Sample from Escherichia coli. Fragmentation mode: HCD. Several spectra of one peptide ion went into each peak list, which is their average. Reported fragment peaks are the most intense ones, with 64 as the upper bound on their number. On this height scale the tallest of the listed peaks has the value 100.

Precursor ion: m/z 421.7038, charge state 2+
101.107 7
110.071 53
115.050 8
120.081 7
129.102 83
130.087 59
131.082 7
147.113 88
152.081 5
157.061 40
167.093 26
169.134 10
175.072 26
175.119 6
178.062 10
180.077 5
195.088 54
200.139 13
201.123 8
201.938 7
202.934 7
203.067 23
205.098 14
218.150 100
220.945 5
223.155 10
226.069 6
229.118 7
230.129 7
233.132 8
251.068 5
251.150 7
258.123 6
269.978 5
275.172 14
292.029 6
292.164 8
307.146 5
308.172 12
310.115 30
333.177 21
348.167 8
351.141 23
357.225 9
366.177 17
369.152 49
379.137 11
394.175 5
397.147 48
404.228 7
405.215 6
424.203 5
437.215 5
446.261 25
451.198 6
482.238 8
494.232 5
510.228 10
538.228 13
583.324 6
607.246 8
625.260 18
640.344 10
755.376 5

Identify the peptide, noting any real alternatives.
{"SDGHIDAK": "99%"}

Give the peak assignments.
147.113 = y1, 218.150 = y2, 333.177 = y3, 446.261 = y4, 583.324 = y5, 292.164 = y5(2+), 640.344 = y6, 755.376 = y7, 203.067 = b2, 397.147 = b4, 510.228 = b5, 625.260 = b6, 129.102 = y1-H2O, 130.087 = y1-NH3, 200.139 = y2-H2O, 201.123 = y2-NH3, 379.137 = b4-H2O, 607.246 = b6-H2O, 175.072 = a2, 369.152 = a4, 482.238 = a5, 167.093 = internal GH-CO, 195.088 = internal GH, 223.155 = internal HI-CO, 229.118 = internal ID, 251.150 = internal HI, 308.172 = internal GHI, 310.115 = internal DGH, 366.177 = internal HID, 437.215 = internal HIDA, 101.107 = imm K, 110.071 = imm H

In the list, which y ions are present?
y1, y2, y3, y4, y5, y6 and y7.

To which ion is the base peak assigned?
Peak at m/z 218.150, assigned y2: the last 2 residues (AK), charge 1+.

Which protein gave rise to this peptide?
Inner membrane protein YebE (yebE, P33218), residues 115 to 122.

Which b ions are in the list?
b2, b4, b5 and b6.